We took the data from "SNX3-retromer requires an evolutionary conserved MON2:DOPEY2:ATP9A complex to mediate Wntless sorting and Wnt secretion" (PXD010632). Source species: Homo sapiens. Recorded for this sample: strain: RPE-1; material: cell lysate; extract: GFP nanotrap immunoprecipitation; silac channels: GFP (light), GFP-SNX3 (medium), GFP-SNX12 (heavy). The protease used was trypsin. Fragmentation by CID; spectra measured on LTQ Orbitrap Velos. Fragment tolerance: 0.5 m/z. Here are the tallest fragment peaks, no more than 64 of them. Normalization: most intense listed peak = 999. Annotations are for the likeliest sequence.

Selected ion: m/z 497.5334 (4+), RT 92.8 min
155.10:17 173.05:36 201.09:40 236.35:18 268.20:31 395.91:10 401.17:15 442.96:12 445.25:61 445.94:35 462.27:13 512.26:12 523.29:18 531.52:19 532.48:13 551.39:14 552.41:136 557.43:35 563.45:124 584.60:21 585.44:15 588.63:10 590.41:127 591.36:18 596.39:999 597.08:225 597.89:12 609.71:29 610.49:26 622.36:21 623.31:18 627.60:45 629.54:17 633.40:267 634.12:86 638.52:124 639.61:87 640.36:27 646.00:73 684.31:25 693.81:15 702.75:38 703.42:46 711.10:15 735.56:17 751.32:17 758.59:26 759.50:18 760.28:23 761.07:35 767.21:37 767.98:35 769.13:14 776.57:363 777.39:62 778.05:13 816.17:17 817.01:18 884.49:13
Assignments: 173.05 a2, 201.09 b2, 268.20 y2, 445.25 y7^2, 552.41 y9^2, 563.45 y14^3, 590.41 b11-18^2 or y15-18^3, 596.39 y15^3, 633.40 y16-18^3, 638.52 y11^2, 702.75 y12^2, 776.57 y13^2
Proposed sequence: AEVK(+8)FEGDTLVNR(+10)IELK(+8), 99%
Calculated monoisotopic mass: 1986.0996 Da | Error: +2.5 ppm | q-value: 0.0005